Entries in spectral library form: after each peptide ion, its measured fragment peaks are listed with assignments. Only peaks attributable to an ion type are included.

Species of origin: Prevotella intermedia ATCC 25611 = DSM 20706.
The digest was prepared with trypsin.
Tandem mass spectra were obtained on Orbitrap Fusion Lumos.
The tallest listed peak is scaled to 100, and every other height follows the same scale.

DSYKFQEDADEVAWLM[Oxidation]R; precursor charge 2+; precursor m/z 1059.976
• 120.080 8 "immonium F"
• 136.075 69 "immonium Y"
• 175.119 18 "y1"
• 348.119 24 "b3-H2O"
• 371.241 10 "y3-CH4SO"
• 435.238 11 "y3"
• 494.226 10 "b4"
• 557.320 16 "y4-CH4SO"
• 621.319 10 "y4"
• 623.283 24 "b5-H2O"
• 628.356 24 "y5-CH4SO"
• 641.293 31 "b5"
• 692.356 11 "y5"
• 727.427 15 "y6-CH4SO"
• 845.417 17 "y14-CH4SO 2+"
• 856.467 33 "y7-CH4SO"
• 877.416 10 "y14 2+"
• 920.468 17 "y7"
• 971.492 14 "y8-CH4SO"
• 1027.980 17 "precursor-CH4SO 2+"
• 1028.478 23 "precursor-CH4SO 2+ iso1"
• 1042.531 42 "y9-CH4SO"
• 1051.462 10 "precursor-NH3 2+"
• 1106.533 17 "y9"
• 1157.559 38 "y10-CH4SO"
• 1221.562 16 "y10"
• 1286.603 50 "y11-CH4SO"
• 1350.603 18 "y11"
• 1414.661 53 "y12-CH4SO"
• 1478.658 17 "y12"
• 1561.729 100 "y13-CH4SO"
• 1625.726 27 "y13"
Confidence: firm, 99%

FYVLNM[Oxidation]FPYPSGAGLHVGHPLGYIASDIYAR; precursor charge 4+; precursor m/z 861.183
• 110.071 26 "immonium H"
• 120.080 63 "immonium F"
• 136.075 98 "immonium Y"
• 175.119 22 "y1"
• 216.098 11 "SGA internal"
• 228.134 11 "LN internal"
• 262.086 31 "NM[Oxidation] internal"
• 283.144 76 "a2"
• 311.139 69 "b2"
• 375.170 13 "LNM[Oxidation] internal"
• 409.154 11 "NM[Oxidation]F internal"
• 410.208 24 "b3"
• 522.304 22 "y4"
• 620.312 13 "b5-NH3"
• 637.332 13 "b5"
• 724.363 14 "y6"
• 795.401 29 "y7"
• 908.485 14 "y8"
• 1034.040 11 "y20 2+"
• 1071.543 14 "y9"
• 1117.581 11 "y22-NH3 2+"
• 1126.086 66 "y22 2+"
• 1126.586 100 "y22 2+ iso1"
• 1128.569 29 "y10"
• 1256.145 31 "y24 2+"
• 1256.646 52 "y24 2+ iso1"
• 1338.706 54 "y12"
• 1532.784 19 "y14"
Confidence: firm, 99%

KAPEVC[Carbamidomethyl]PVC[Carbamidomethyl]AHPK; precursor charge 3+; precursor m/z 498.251
• 110.071 15 "immonium H"
• 129.102 44 "y1-H2O"
• 133.043 74 "immonium C(cam)"
• 227.102 25 "PE internal"
• 244.165 34 "y2"
• 326.171 43 "PEV internal"
• 357.159 8 "VC[Carbamidomethyl]P internal"
• 369.134 29 "C[Carbamidomethyl]AH internal"
• 381.223 12 "y3"
• 397.208 9 "APEV internal"
• 404.710 23 "y7 2+"
• 426.234 36 "b4"
• 428.196 9 "PVC[Carbamidomethyl]A internal"
• 452.261 9 "y4"
• 486.201 20 "PEVC[Carbamidomethyl] internal"
• 508.277 12 "b5-NH3"
• 525.303 49 "b5"
• 565.255 39 "PVC[Carbamidomethyl]AH internal"
• 612.292 75 "y5"
• 668.308 8 "b6-NH3"
• 685.333 35 "b6"
• 711.360 21 "y6"
• 808.411 100 "y7"
• 968.442 10 "y8"
Confidence: firm, 99%

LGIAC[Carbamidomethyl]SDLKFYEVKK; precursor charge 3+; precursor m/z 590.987
• 120.080 11 "immonium F"
• 129.102 100 "y1-H2O"
• 130.086 13 "y1-NH3"
• 136.076 22 "immonium Y"
• 143.118 24 "a2"
• 147.112 25 "y1"
• 171.113 26 "b2"
• 275.208 18 "y2"
• 708.862 20 "y11 2+"
• 709.367 25 "y11 2+ iso1"
• 744.383 36 "y12 2+"
• 800.919 10 "y13 2+"
• 813.451 11 "y6"
• 829.434 39 "y14 2+"
• 1256.680 11 "y10"
Confidence: firm, 99%